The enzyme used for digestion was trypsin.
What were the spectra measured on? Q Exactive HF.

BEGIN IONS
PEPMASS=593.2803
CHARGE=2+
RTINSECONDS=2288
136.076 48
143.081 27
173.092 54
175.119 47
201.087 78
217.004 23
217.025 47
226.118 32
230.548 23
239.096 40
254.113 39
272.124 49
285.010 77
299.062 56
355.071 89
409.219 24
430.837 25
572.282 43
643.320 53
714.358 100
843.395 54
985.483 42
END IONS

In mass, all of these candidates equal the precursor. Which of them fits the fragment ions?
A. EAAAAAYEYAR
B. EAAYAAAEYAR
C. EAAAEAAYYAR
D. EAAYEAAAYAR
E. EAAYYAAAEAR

Which one? C, EAAAEAAYYAR.

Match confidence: 99%
Peak assignments:
136.076,imm Y
143.081,internal-AA
173.092,a2
175.119,y1
201.087,b2
254.113,b3-H2O
272.124,b3
409.219,y3
572.282,y4
643.320,y5
714.358,y6
843.395,y7
985.483,y9